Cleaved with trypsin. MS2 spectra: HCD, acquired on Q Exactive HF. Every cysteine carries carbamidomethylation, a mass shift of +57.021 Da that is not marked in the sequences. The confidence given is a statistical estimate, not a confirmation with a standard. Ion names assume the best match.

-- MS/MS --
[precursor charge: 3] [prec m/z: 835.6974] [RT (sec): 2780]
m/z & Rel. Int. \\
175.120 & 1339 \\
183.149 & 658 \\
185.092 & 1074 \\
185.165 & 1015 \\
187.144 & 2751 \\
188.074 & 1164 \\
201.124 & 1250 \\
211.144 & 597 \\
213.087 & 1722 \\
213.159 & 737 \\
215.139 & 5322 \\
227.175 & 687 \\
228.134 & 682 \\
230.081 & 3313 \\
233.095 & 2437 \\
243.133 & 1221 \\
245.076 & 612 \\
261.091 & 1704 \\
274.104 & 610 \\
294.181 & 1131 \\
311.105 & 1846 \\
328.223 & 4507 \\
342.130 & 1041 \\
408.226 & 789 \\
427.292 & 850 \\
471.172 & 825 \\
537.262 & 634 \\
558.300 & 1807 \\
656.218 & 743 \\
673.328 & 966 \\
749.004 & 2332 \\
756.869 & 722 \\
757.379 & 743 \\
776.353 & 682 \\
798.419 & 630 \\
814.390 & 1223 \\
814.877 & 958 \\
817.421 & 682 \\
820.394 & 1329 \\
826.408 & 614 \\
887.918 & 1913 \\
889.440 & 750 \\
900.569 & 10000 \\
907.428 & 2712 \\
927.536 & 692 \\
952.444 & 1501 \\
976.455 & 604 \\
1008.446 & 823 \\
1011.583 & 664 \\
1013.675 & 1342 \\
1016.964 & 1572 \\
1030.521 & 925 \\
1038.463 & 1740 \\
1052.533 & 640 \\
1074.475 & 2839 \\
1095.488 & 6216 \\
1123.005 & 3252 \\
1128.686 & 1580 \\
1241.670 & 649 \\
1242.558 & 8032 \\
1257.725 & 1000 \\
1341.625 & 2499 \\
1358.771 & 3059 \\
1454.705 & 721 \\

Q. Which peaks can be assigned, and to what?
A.
* 294.181 = y2
* 408.226 = y3
* 537.262 = y4
* 756.869 = y12²⁺
* 814.390 = y13²⁺
* 887.918 = y14²⁺
* 952.444 = y15²⁺
* 1016.964 = y16²⁺
* 1074.475 = y17²⁺
* 1123.005 = y18²⁺
* 749.004 = y18³⁺
* 261.091 = b2
* 1008.446 = y16-NH3²⁺
* 233.095 = a2

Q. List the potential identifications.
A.
* MEPDEEFDEDSLREFVENFK (0.99)